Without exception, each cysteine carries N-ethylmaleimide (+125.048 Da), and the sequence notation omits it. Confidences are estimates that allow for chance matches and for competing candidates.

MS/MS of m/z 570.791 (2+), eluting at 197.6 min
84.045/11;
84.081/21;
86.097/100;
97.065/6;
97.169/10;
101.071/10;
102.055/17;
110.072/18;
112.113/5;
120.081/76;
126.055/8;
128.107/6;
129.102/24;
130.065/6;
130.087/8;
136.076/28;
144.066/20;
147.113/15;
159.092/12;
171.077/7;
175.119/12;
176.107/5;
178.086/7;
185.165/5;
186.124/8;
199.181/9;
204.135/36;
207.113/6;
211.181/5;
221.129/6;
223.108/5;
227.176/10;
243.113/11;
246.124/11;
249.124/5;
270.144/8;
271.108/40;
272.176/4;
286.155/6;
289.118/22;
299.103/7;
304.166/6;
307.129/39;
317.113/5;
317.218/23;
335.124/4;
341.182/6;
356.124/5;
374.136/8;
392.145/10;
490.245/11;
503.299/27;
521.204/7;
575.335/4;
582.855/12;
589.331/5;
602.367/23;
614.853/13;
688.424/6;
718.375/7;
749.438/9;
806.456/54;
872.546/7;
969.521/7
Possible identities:
* [Acetyl]-EYGFVWIGK: more likely than not
Assigned peaks: {"84.045": "imm. E-H2O", "84.081": "imm. K-NH3", "86.097": "imm. L/I", "102.055": "imm. E", "120.081": "imm. F", "129.102": "y1-H2O", "130.087": "y1-NH3", "136.076": "imm. Y", "144.066": "a1", "147.113": "y1", "159.092": "imm. W", "186.124": "y2-H2O", "204.135": "y2", "286.155": "internal VW", "304.166": "internal GFV", "307.129": "a2", "317.113": "b2-H2O", "317.218": "y3", "335.124": "b2", "374.136": "b3-H2O", "392.145": "b3", "490.245": "internal GFVW", "503.299": "y4", "521.204": "b4-H2O", "602.367": "y5", "749.438": "y6", "806.456": "y7", "969.521": "y8"}

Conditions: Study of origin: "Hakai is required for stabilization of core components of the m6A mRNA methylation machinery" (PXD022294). The sample originates from Drosophila melanogaster. Sample details: strain: S2R+; material: cells; genotype: control knockdown (lacZ dsRNA). The protease used was trypsin. Instrument and fragmentation method: Q Exactive Plus, HCD.